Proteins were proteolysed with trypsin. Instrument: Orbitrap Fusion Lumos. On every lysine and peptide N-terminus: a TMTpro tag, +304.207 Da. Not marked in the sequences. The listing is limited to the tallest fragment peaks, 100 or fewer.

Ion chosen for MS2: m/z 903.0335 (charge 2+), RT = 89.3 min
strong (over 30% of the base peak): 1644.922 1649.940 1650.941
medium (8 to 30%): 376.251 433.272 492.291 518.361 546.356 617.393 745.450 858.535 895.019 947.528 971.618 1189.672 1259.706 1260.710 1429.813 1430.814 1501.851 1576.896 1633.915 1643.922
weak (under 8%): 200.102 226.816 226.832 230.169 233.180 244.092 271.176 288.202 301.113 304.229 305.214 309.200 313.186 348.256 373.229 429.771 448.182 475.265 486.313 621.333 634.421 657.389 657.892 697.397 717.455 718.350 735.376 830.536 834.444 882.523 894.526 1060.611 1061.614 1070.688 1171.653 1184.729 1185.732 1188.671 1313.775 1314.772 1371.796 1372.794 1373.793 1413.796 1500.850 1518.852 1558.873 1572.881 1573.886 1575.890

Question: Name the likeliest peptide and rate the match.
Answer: AGIAQILVNEGFIR - 99%

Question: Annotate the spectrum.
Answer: y2 288.202, y4 492.291, y5 621.333, y6 735.376, y7 834.444, y8 947.528, y9 1060.611, y10 1188.671, y11 1259.706, y12 1372.794, y13 1429.813, b1 376.251, b2 433.272, b3 546.356, b4 617.393, b5 745.450, b6 858.535, b7 971.618, b8 1070.688, b9 1184.729, b10 1313.775, y2-NH3 271.176, y4-NH3 475.265, y6-NH3 718.350, y10-NH3 1171.653, a1 348.256, a3 518.361, a5 717.455, a6 830.536, p-NH3^2 894.526, int(NEG) 301.113, int(IAQ) 313.186, int(NEGF) 448.182, intact tag 305.214, y9 M+1 1061.614, b9 M+1 1185.732

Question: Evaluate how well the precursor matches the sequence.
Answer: Against the calculated m/z of 903.0339, the error is -0.4 ppm.